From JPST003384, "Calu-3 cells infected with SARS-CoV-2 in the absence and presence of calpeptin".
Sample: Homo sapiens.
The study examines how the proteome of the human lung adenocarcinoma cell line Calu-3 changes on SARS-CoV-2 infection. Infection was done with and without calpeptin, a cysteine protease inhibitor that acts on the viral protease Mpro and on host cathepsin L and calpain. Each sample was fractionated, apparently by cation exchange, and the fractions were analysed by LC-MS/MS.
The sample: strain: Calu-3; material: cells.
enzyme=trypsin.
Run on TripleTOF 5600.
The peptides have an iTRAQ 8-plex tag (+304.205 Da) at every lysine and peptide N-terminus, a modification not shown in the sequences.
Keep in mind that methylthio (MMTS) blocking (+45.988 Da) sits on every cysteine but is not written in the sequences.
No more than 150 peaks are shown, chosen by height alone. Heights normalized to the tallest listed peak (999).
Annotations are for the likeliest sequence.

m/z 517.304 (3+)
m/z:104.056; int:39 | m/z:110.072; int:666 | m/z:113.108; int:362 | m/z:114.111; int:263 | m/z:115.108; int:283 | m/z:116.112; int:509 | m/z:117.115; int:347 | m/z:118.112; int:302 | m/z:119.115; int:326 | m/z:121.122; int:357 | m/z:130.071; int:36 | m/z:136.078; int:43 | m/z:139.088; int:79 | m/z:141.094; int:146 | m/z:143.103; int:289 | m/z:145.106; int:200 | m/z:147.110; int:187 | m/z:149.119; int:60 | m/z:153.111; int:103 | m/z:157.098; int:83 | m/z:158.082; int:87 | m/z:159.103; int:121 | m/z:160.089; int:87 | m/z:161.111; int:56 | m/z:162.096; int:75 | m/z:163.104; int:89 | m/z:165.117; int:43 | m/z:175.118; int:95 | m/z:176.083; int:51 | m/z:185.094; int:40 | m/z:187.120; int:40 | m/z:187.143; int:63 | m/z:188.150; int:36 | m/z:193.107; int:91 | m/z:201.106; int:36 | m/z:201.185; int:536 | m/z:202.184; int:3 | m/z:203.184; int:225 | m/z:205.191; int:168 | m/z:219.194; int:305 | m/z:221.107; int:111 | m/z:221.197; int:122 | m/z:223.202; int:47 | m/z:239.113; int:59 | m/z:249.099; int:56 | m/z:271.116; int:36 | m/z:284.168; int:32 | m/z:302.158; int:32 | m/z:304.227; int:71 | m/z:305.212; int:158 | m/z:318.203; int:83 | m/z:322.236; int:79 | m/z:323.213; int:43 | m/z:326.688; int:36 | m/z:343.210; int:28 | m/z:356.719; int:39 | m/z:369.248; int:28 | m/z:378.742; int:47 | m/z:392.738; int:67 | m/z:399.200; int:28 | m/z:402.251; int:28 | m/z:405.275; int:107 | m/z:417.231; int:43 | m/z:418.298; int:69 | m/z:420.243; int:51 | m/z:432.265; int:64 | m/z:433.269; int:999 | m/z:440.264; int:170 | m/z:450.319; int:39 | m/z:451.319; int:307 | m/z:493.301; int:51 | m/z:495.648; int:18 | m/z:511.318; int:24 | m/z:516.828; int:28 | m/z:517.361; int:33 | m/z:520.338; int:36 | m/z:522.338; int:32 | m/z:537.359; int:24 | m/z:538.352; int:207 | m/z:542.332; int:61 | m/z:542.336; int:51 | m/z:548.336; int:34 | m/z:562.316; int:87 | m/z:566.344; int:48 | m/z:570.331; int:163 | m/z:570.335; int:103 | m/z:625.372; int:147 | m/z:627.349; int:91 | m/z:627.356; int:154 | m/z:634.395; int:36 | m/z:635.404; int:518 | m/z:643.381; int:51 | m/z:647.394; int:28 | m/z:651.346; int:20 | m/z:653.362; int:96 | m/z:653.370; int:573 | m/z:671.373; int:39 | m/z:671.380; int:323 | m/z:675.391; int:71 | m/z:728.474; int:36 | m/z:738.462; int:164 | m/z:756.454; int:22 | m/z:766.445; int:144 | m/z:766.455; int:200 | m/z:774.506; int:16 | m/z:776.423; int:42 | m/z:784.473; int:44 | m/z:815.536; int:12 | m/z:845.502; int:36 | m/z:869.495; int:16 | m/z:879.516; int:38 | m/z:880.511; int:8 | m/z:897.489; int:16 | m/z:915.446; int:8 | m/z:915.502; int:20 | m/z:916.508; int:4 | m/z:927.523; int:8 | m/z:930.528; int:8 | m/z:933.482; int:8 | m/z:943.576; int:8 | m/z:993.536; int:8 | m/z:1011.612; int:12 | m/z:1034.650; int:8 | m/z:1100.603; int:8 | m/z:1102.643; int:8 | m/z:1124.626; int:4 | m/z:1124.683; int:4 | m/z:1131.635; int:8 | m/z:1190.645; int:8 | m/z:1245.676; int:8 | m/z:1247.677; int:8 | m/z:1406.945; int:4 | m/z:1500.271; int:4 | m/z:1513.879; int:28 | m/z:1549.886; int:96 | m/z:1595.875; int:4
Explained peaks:
- y1 +K, 451.319
- y2 +S, 538.352
- y3 +P, 635.404
- y3^2+, 318.203
- y4 +M, 766.445
- y5 +I, 879.516
- y5^2+, 440.264
- b1 +Q, 433.269
- b2 +H, 570.331
- b3 +T, 671.380
- b4 +I, 784.473
- b4^2+, 392.738
- b5 +M, 915.502
- y2-H2O, 520.338
- y7-NH3, 1100.603
- b3-H2O, 653.370
- b4-H2O, 766.455
- b5-H2O, 897.489
- a1, 405.275
- a2, 542.336
- a3, 643.381
- internal PS-CO, 157.098
- internal PS, 185.094
- internal HT, 239.113
- imm H, 110.072
- cleaved tag, 305.212
- tag reporter, 113.108
- tag reporter, 114.111
- tag reporter, 115.108
- tag reporter, 116.112
- tag reporter, 117.115
- tag reporter, 118.112
- tag reporter, 119.115
- tag reporter, 121.122
- b5 isotope, 916.508
Best candidate: QHTIMPSK
Probability: 99%
Lower-ranked matches: none found
Modified residues: only the fixed ones | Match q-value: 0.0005 | From protein: S-methyl-5'-thioadenosine phosphorylase (MTAP, Q13126) | Residues: 64-71 | Organism: Homo sapiens | Precursor neutral mass: 1548.890 Da | Order not fixed by the main ion series: none